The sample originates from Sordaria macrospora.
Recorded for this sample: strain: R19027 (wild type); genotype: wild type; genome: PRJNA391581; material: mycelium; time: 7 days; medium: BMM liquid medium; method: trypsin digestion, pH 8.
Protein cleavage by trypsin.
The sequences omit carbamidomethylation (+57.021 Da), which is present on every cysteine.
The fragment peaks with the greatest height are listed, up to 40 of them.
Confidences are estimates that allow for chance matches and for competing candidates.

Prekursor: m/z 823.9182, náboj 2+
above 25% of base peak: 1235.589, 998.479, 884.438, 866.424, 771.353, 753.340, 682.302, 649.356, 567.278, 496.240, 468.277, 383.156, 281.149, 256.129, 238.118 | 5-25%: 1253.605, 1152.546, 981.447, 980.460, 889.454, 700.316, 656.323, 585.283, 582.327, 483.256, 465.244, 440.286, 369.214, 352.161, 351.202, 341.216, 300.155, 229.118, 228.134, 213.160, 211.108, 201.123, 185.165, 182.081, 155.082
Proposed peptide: EVGDLADAINPGTLVY (99%)
Formula: C73H115N17O26 | Calculated monoisotopic mass: 1645.8199 Da | Precursor mass error: +1.2 ppm | Matched intensity: 86% | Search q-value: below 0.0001 | Organism: Sordaria macrospora | Observed mass: 1645.822 Da | Cleavage: one end was not made by the enzyme | Order taken from the database: E1-V2, G3-A6, P11-G12
Marked peaks:
155.082,int. PG
182.081,y1
185.165,int. LV-CO
201.123,a2
211.108,b2-H2O
213.160,int. LV
228.134,int. IN
229.118,b2
238.118,int. PGT-H2O
256.129,int. PGT
281.149,y2
300.155,int. DLA
369.214,int. PGTL
383.156,b4-H2O
496.240,b5-H2O
567.278,b6-H2O
585.283,b6
649.356,y6
682.302,b7-H2O
700.316,b7
753.340,b8-H2O
771.353,b8
866.424,b9-H2O
884.438,b9
980.460,b10-H2O
981.447,b10-NH3
998.479,b10
1152.546,b12
1235.589,b13-H2O
1253.605,b13